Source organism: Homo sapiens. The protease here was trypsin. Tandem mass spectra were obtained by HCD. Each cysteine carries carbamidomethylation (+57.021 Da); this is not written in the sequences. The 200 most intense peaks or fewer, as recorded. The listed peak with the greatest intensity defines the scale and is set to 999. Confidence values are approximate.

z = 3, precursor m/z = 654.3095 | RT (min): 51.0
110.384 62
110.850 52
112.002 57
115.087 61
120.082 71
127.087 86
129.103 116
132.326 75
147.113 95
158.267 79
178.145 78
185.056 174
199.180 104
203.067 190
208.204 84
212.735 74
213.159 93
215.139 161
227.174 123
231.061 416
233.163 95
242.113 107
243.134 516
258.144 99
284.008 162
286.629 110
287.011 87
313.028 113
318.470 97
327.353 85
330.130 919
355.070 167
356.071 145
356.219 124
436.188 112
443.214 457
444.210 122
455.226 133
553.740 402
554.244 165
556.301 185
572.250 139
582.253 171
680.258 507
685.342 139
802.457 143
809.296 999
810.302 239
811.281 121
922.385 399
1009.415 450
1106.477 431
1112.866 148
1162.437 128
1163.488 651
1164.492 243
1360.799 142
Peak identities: y_1 (147.11), y_3 (436.19), y_5 (680.26), y_6 (809.30), y_7 (922.39), y_8 (1009.42), y_9 (1106.48), y_9²⁺ (553.74), y_10 (1163.49), y_10²⁺ (582.25), b_2 (231.06), b_3 (330.13), b_4 (443.21), b_5 (556.30), b_6 (685.34), y_1-H2O (129.10), y_2-H2O (258.14), a_2 (203.07), LL-CO internal (199.18), VL internal (213.16), LE-CO internal (215.14), LL internal (227.17), GPS internal (242.11), LE internal (243.13), LLE internal (356.22), y_9²⁺ 13C (554.24), y_6 13C (810.30), y_10 13C (1164.49)
Proposed peptide: DDVLLELGPSIEEDCQ(+0.98)K
Match confidence: 0.99
Molecular formula: C82H133N19O34S
Calculated monoisotopic mass: 1959.8983 Da
Mass error: +4.3 ppm
Source protein: Myeloid differentiation primary response protein MyD88 (MYD88, Q99836)
Order not shown by the fragments: E13-D14, C15-Q16